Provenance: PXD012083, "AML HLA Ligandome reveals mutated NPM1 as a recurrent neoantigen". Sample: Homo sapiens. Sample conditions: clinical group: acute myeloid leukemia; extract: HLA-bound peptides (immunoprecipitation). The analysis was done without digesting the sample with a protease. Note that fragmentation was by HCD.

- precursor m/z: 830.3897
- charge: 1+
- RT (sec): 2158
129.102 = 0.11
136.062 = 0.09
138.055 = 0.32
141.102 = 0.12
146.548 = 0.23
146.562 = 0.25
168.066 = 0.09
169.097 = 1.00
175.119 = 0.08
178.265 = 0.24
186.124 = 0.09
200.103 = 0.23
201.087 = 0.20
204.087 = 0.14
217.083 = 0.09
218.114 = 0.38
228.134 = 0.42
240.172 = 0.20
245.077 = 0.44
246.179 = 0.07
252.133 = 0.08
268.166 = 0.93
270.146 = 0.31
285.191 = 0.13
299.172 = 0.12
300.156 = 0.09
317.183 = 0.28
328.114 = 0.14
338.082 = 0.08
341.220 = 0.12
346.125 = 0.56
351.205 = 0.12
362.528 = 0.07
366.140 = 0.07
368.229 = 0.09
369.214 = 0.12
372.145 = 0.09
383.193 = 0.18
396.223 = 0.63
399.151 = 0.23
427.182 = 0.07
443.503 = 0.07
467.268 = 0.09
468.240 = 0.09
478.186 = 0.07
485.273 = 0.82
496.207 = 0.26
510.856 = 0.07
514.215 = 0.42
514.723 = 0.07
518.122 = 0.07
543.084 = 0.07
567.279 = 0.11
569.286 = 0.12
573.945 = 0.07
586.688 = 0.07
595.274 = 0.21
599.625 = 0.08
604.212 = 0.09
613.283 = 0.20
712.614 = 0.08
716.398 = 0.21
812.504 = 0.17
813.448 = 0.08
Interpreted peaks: 268.166 [int(PAV)], 485.273 [y5], 396.223 [int(PAVQ)], 346.125 [b3], 245.077 [b2], 514.215 [b5], 218.114 [y2], 270.146 [int(TPA)], 317.183 [y3], 496.207 [b5-18], 200.103 [y2-18], 595.274 [b6-18], 613.283 [b6], 369.214 [int(TPAV)], 299.172 [y3-18], 217.083 [a2], 252.133 [int(TPA-18)]
Putative IDs:
1. DETPAVQA	confident, 98%
Molecular formula: C34H55N9O15; Theoretical neutral mass: 829.3818 Da; Explained intensity: 47%; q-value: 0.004; Source protein: ATP-binding cassette sub-family F member 1 (ABCF1, Q8NE71); Species: Homo sapiens; Stretches of unproven order: D1-E2, P4-A5, Q7-A8